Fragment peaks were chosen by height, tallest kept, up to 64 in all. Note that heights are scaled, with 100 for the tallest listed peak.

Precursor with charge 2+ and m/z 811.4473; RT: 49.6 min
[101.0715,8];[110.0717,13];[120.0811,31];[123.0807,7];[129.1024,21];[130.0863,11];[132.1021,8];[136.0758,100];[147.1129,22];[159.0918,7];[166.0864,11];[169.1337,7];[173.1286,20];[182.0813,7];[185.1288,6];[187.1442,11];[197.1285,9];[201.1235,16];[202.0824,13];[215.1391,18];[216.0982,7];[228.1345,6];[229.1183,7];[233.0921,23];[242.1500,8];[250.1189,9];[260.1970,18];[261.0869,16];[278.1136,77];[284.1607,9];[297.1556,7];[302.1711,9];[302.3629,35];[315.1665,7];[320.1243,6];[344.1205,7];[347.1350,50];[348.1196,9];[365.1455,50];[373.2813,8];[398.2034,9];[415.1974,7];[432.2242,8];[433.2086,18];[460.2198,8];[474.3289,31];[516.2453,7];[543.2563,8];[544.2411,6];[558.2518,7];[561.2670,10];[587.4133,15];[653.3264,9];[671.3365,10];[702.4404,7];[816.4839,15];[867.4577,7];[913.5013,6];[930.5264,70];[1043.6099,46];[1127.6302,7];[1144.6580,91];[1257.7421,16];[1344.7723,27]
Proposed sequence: YNSLTINNDITLLK
Estimated probability: 0.99
Modified residues: none
Theoretical neutral mass: 1620.8723 Da
Precursor mass error: +4.8 ppm
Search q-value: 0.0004
From protein: Chymotrypsinogen A (P00766)
Protein positions: 94-107
Fragment matches: 129.1024 y1-H2O; 130.0863 y1-NH3; 136.0758 imm Y; 147.1129 y1; 173.1286 internal SL-CO; 187.1442 internal LT-CO; 197.1285 internal LT-H2O; 201.1235 internal SL; 202.0824 internal NS; 215.1391 internal LT; 228.1345 internal IN; 229.1183 internal DI; 250.1189 a2; 260.1970 y2; 261.0869 b2-NH3; 278.1136 b2; 284.1607 internal SLT-H2O; 297.1556 internal NSL-H2O; 302.1711 internal SLT; 315.1665 internal NSL; 344.1205 internal NND; 347.1350 b3-H2O; 348.1196 b3-NH3; 365.1455 b3; 373.2813 y3; 460.2198 b4-H2O; 474.3289 y4; 561.2670 b5-H2O; 587.4133 y5; 702.4404 y6; 816.4839 y7; 913.5013 y8-NH3; 930.5264 y8; 1043.6099 y9; 1127.6302 y10-NH3; 1144.6580 y10; 1257.7421 y11; 1344.7723 y12

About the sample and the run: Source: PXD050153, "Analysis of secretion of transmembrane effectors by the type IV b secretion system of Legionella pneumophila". The sample was taken from Legionella pneumophila. The study asks how transmembrane-domain effectors of Legionella pneumophila are secreted by the type IVb (Dot/Icm) secretion system. Bacterial crude membranes were separated on a sucrose density gradient into 12 fractions, and fractions were analysed by in-gel digestion and LC-MS/MS to profile effector localisation. Some inner membrane samples were urea-extracted before analysis. Peptides were generated by digestion with trypsin. Peptides were fragmented with HCD and the spectra were recorded on Q Exactive.